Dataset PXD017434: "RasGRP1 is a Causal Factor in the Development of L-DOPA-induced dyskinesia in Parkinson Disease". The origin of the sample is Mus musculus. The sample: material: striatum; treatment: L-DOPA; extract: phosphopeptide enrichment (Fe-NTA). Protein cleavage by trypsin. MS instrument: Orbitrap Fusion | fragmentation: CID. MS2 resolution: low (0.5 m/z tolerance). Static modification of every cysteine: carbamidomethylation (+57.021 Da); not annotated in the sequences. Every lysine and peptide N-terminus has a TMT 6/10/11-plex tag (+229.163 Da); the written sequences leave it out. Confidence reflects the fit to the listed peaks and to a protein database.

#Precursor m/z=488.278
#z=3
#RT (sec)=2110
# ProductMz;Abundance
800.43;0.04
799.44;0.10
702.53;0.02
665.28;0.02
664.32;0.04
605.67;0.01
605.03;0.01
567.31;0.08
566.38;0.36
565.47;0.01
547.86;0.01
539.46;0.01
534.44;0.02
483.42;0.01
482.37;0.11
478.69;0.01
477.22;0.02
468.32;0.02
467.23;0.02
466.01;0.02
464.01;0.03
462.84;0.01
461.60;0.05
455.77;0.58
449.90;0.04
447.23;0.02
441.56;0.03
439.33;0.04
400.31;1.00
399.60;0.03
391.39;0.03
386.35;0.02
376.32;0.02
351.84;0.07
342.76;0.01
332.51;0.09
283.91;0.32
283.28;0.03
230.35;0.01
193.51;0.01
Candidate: RPT[Phospho]PPASAK
Est. probability: 99%
Backbone bonds with an ion: 3 of 8
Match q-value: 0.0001
Organism: Mus musculus
Neutral mass: 1461.812 Da
Residues the ladder does not order: R1-T3, P5-S7, A8-K9
Fragment annotation: 283.91 is b3-H3PO4++; 332.51 is b4-H3PO4++ or b3++; 351.84 is y5++; 391.39 is y6-H2O++; 400.31 is y6++; 447.23 is y2+; 455.77 is parent-H3PO4+++; 566.38 is b3-H3PO4+; 567.31 is b3-H3PO4+ iso1; 664.32 is b3+; 665.28 is b3+ iso1; 799.44 is y6+; 800.43 is y6+ iso1